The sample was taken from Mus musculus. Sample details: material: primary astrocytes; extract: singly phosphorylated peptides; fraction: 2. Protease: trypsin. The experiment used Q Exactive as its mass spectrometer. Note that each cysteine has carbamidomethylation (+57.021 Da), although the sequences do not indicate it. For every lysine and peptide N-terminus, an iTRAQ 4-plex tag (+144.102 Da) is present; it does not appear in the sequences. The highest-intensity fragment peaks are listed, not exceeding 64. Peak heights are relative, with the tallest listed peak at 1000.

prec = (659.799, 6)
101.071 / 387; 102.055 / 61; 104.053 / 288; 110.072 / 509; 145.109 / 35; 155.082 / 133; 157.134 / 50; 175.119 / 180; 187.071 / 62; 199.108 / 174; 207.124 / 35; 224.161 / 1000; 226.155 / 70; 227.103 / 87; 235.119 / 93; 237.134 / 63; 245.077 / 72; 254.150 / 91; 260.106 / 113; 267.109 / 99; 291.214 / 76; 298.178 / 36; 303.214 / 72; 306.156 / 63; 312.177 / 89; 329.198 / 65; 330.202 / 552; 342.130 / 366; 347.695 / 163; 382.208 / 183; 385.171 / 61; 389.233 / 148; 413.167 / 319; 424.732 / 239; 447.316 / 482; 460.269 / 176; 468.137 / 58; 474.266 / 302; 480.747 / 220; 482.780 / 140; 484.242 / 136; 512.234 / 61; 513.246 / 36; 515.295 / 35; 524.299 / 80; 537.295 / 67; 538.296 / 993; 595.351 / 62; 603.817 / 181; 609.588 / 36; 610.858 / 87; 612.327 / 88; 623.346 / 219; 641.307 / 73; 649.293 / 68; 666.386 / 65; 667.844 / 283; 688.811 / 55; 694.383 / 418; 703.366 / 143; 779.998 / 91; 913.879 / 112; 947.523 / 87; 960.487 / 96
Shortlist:
1. MLPHAPGVQMQAIPEDAVHEDS(ph)GDEDGEDPDKR	probable
Chemical formula: C156[13C]6H254N45[15N]2O62PS2; Monoisotopic mass: 3952.7488 Da; Intensity explained: 87%; Cleavages seen: 14 of 32; Protein match: Histone deacetylase 2 (Hdac2, P70288); Position in protein: 373-405; Protein's organism: Mus musculus
Matched peaks: 101.071: imm. Q, 102.055: imm. E, 104.053: imm. M, 110.072: imm. H, 145.109: whole tag, 155.082: int(PG), 175.119: y1, 187.071: int(DA), 199.108: int(PE-CO), 207.124: int(PH-CO), 224.161: y2^2, 227.103: int(PE), 235.119: int(PH), 237.134: int(VH), 245.077: int(ED), 254.150: int(PGV), 260.106: int(QM), 267.109: int(HE), 306.156: int(PHA), 312.177: b4^2, 330.202: y4^2, 342.130: int(PED), 347.695: b5^2, 382.208: int(PGVQ), 389.233: b2, 413.167: int(PEDA), 424.732: b7^2, 447.316: y2, 474.266: b8^2, 480.747: y7^2, 512.234: int(PEDAV), 513.246: int(PGVQM), 538.296: b9^2, 595.351: a4, 603.817: b10^2, 623.346: b4, 641.307: int(PGVQMQ), 649.293: int(PEDAVH), 666.386: a5, 667.844: b11^2, 688.811: y11^2, 694.383: b5, 703.366: b12^2, 913.879: y15-H3PO4^2, 947.523: b8, 960.487: y7